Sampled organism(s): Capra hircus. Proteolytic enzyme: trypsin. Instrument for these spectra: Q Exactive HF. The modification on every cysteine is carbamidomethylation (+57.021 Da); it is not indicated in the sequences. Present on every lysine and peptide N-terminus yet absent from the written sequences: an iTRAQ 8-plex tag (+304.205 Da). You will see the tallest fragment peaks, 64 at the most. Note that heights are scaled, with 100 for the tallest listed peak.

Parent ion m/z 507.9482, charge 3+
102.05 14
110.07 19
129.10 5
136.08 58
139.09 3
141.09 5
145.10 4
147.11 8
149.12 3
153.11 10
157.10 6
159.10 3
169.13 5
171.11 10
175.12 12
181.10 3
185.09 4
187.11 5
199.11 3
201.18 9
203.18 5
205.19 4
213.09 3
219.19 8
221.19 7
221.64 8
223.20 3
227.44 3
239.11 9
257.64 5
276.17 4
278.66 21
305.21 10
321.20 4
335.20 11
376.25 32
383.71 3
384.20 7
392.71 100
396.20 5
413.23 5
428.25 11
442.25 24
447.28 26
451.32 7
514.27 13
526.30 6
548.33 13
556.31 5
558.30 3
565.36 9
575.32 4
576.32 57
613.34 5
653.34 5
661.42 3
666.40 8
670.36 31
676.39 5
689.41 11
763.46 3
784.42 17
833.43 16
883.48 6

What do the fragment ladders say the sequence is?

The 3+ precursor ion, m/z 507.9482, has neutral mass 1520.823 Da.

Stepping through the y ions from the C-terminus, beginning from water plus a proton (19.018):
y1 175.12: +156.10 = R
y2 276.17: +101.05 = T
y3 413.23: +137.06 = H
y4 514.27: +101.04 = T
y5 613.34: +99.07 = V
y6 670.36: +57.02 = G
y7 833.43: +163.07 = Y
Subtract the last y ion from the whole peptide (MH+): 688.40 = a gap, left open

From a start of one proton (1.007), the b ions read from the N-terminal end:
b1 376.25: +375.24 = A with the terminal +304.21
b2 447.28: +71.03 = A
b3 576.32: +129.04 = E
b4 689.41: +113.09 = L/I

For the matched peptide, AAEIYGVTHTR, the calculated mass is 1520.825 Da. The mass differences alone cannot distinguish L from I.

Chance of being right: 0.99
Fragment matches: 175.12 = y1; 276.17 = y2; 413.23 = y3; 514.27 = y4; 257.64 = y4^2+; 613.34 = y5; 670.36 = y6; 833.43 = y7; 376.25 = b1; 447.28 = b2; 576.32 = b3; 689.41 = b4; 396.20 = y3-NH3; 653.34 = y6-NH3; 548.33 = a3; 661.42 = a4; 129.10 = int(GV-CO); 157.10 = int(GV); 239.11 = int(TH); 102.05 = imm. E; 110.07 = imm. H; 136.08 = imm. Y; 305.21 = intact tag